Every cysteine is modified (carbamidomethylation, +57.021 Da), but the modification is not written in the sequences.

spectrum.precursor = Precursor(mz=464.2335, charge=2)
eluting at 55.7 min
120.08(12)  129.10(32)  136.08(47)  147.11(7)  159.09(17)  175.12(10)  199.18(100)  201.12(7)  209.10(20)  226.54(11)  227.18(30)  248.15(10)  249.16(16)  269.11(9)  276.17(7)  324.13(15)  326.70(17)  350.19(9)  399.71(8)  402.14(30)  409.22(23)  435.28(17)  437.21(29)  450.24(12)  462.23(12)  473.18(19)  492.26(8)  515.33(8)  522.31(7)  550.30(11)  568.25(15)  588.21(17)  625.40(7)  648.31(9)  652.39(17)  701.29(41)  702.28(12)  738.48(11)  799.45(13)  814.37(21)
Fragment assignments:
* 199.18 = a2
* 227.18 = b2
* 324.13 = int(DAH)
* 402.14 = y3
* 437.21 = int(LDAH)
* 473.18 = y4
* 588.21 = y5
* 701.29 = y6
* 814.37 = y7
ID: ILLDAHMD (prob. 0.99)
Chemical formula: C40H66N10O13S
Theoretical neutral mass: 926.4532 Da
Precursor mass error: -0.8 ppm
Matched intensity: 42%
Cleavages seen: 5 of 7
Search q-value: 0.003
Protein match: Peptidase family protein (Ferpe_1344, H9UD28)
Location: 57-64
Precursor neutral mass: 926.452 Da

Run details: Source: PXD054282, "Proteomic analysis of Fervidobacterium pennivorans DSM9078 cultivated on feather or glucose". Source organism: Fervidobacterium pennivorans DSM 9078. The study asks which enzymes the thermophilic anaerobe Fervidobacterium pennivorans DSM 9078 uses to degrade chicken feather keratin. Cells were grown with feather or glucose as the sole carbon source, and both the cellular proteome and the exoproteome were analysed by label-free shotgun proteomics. Sample details: strain: DSM 9078; genome: CP003260. Cleavage enzyme: trypsin. Instrument of acquisition: Orbitrap Exploris 480.